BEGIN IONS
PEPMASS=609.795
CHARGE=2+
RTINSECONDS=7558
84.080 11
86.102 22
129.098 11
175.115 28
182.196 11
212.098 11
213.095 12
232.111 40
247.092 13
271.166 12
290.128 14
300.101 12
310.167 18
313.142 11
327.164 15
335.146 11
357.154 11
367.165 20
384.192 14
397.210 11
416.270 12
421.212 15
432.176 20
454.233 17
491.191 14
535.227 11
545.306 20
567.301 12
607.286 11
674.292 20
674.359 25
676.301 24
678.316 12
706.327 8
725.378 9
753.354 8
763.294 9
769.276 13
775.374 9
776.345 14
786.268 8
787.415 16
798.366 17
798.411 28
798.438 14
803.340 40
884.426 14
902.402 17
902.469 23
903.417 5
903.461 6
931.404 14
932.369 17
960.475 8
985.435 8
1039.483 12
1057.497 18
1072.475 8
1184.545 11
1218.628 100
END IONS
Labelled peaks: [(175.115, "y1"), (416.270, "y3"), (545.306, "y4"), (674.359, "y5"), (787.415, "y6"), (902.469, "y7"), (432.176, "b3"), (674.292, "b5"), (803.340, "b6"), (931.404, "b7"), (271.166, "y2-NH3"), (884.426, "y7-H2O"), (300.101, "b2-NH3"), (903.417, "a7"), (903.461, "y7 13C")]
Best match: C(+57.02)RDLEEQIR
Confidence: 0.90
Also possible: none
Modifications: carbamidomethylation on C1
Explained intensity: 27%
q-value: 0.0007
Neutral mass: 1217.575 Da
Order not fixed by the main ion series: C1-R2

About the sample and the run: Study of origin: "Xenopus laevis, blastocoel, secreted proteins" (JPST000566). The analysed material came from Xenopus laevis. Digestion of the proteins employed trypsin.